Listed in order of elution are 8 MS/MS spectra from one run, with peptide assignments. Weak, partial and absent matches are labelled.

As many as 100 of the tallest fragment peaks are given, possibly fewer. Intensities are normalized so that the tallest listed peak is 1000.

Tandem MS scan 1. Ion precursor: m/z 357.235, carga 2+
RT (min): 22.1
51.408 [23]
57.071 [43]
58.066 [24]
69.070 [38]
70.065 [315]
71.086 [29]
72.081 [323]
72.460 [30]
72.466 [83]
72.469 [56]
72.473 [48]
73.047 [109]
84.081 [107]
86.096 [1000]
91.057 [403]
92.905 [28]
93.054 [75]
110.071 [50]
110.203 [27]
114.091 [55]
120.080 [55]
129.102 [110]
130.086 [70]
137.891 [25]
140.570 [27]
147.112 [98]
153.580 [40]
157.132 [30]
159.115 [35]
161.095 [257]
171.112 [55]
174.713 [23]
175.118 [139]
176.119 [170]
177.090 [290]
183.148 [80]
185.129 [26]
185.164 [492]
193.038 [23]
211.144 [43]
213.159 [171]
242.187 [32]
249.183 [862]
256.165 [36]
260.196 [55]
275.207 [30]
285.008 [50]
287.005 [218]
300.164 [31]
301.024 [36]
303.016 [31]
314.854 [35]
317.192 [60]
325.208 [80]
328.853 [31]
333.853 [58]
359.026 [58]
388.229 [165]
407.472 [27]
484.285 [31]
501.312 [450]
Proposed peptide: LVLAAAR
Confidence: 90%
Runners-up: nothing close
Monoisotopic mass: 712.4596 Da; Protein match: ATP-dependent dethiobiotin synthetase BioD (bioD, A0A0K2GD19); Position in protein: 234-240; Species: Nitrospira moscoviensis
Fragment annotation:
  72.081 imm. V
  86.096 imm. L/I
  175.118 y1
  185.164 a2
  213.159 b2
  256.165 int LAA
  300.164 y3-NH3
  317.192 y3
  388.229 y4
  484.285 y5-NH3
  501.312 y5

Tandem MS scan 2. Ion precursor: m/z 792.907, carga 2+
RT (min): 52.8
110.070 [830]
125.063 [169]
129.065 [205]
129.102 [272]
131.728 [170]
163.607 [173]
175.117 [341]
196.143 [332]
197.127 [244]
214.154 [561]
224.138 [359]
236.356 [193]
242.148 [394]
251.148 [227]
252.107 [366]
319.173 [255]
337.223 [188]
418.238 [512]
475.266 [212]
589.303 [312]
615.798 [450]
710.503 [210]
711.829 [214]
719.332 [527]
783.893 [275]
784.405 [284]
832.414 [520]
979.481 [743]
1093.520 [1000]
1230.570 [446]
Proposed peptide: QILHNFIGEDVSGR
Confidence: 99%
Runners-up: nothing close
Monoisotopic mass: 1583.8056 Da; Protein match: Uncharacterized protein (NITMOv2_2530, A0A0K2GDC5); Position in protein: 376-389; Species: Nitrospira moscoviensis
Fragment annotation:
  110.070 imm. H
  175.117 y1
  214.154 a2
  224.138 b2-H2O
  242.148 b2
  251.148 int LH
  252.107 int HN
  319.173 y3
  337.223 b3-H2O
  418.238 y4
  475.266 b4-NH3
  589.303 b5-NH3
  615.798 y11(2+)
  719.332 y7
  783.893 precursor-H2O(2+)
  784.405 precursor-NH3(2+)
  832.414 y8
  979.481 y9
  1093.520 y10
  1230.570 y11

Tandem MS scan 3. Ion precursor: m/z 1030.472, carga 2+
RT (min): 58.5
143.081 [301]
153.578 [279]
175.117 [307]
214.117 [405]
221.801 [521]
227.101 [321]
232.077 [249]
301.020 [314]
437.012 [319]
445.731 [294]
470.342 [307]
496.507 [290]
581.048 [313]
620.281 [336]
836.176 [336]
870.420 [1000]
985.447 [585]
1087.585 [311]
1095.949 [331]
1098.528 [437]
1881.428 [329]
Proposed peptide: AAAFC[+57.0215]ANQQLDHLNEAMR
Confidence: 90%
Runners-up: nothing close
Monoisotopic mass: 2058.9364 Da; Protein match: Pyridoxamine 5'-phosphate oxidase N-terminal domain-containing protein (NITMOv2_1496, A0A0K2GBG9); Position in protein: 26-43; Species: Nitrospira moscoviensis
Fragment annotation:
  143.081 b2
  175.117 y1
  214.117 b3
  620.281 y5
  870.420 y7
  985.447 y8
  1098.528 y9

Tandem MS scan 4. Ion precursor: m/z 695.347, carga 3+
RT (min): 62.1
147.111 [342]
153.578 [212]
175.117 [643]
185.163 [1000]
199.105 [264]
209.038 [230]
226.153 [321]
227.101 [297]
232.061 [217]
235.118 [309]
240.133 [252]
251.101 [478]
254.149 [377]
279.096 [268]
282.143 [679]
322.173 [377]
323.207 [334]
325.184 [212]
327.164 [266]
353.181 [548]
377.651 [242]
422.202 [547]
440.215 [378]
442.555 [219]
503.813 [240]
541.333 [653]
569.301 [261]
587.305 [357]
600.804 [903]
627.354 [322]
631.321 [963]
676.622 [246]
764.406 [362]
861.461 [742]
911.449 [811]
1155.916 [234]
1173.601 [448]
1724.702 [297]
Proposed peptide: [-17.0265]-QGLASVEKDPSQPHFGYIK
Confidence: 90%
Runners-up: nothing close
Monoisotopic mass: 2083.0375 Da; Protein match: Tll0287-like domain-containing protein (NITMOv2_1038, A0A0K2G9E0); Position in protein: 127-145; Species: Nitrospira moscoviensis
Fragment annotation:
  147.111 y1
  254.149 a3
  282.143 b3
  325.184 a4
  353.181 b4
  422.202 b5-H2O
  440.215 b5
  587.305 y10(2+)
  627.354 y5
  764.406 y6
  861.461 y7
  911.449 b9
  1173.601 y10

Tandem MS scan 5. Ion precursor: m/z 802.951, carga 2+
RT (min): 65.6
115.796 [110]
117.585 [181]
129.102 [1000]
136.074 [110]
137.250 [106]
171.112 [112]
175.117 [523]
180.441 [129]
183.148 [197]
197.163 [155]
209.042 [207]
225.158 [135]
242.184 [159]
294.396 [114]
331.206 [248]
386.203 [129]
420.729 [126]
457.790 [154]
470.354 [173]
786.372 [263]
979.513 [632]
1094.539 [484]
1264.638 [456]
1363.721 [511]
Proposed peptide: KIVGIDGYGLSVVER
Confidence: 90%
Runners-up: nothing close
Monoisotopic mass: 1603.8934 Da; Protein match: Riboflavin biosynthesis protein RibBA (ribBA, A0A0K2G9V5); Position in protein: 359-373; Species: Nitrospira moscoviensis
Fragment annotation:
  136.074 imm. Y
  171.112 int GI
  175.117 y1
  225.158 b2-NH3
  242.184 b2
  386.203 y3-NH3
  979.513 y9
  1094.539 y10
  1264.638 y12
  1363.721 y13

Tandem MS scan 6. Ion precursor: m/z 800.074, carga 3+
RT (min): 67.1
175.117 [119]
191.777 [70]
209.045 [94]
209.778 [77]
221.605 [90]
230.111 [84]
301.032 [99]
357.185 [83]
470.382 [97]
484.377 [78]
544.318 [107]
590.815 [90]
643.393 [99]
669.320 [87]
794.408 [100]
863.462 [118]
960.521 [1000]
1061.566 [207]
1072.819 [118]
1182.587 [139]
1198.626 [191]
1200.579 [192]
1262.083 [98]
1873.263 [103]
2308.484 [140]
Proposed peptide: KAEDEWITQVHTPGYVAALNR
Confidence: 90%
Runners-up: nothing close
Monoisotopic mass: 2397.2077 Da; Protein match: Histone deacetylase domain-containing protein (NITMOv2_3599, A0A0K2GGC5); Position in protein: 51-71; Species: Nitrospira moscoviensis
Fragment annotation:
  175.117 y1
  230.111 int TQ
  544.318 y5
  590.815 y11-H2O(2+)
  643.393 y6
  669.320 b11(2+)
  794.408 precursor-NH3(3+)
  863.462 y8
  960.521 y9
  1061.566 y10
  1182.587 b10-H2O
  1198.626 y11
  1200.579 b10

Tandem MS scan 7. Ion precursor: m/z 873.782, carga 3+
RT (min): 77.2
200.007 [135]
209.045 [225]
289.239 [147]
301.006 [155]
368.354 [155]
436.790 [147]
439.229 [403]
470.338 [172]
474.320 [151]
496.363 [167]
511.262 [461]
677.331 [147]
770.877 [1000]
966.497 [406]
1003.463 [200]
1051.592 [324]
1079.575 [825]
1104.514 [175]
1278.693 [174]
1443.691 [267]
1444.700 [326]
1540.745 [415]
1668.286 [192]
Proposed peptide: RPAADPSLSALPPELTEGLQSGGAER
Confidence: 60%
Runners-up: nothing close
Fragment annotation:
  439.229 b9-H2O(2+)
  511.262 b5
  677.331 b7-H2O
  770.877 y15(2+)
  966.497 b10
  1003.463 y10
  1079.575 b11
  1104.514 y11
  1443.691 y14
  1444.700 y14 isotope
  1540.745 y15

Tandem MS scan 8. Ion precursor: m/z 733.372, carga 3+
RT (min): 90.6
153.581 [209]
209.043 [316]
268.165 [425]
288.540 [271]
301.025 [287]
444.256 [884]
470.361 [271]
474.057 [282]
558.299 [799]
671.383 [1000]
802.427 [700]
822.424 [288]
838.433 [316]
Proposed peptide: GATESPGILQVDDLMLNPATR
Confidence: 60%
Runners-up: nothing close
Fragment annotation:
  268.165 int PGI
  444.256 y4
  558.299 y5
  671.383 y6
  802.427 y7

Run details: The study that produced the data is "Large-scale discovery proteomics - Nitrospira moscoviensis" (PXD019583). The sample analysed here came from Nitrospira moscoviensis. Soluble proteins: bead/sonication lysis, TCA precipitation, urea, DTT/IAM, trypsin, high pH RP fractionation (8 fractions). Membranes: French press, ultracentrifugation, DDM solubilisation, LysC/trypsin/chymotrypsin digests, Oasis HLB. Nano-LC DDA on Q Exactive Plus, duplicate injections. The sample: run type: fraction series; strain: M-1; genome: NZ_CP011801.1; material: cells; medium: NOB mineral salts medium with nitrite; setting: membrane bioreactor, steady state; extract: soluble protein fraction, high pH reversed-phase fractionated; fraction: high pH fraction 5. Enzyme used for proteolysis: trypsin.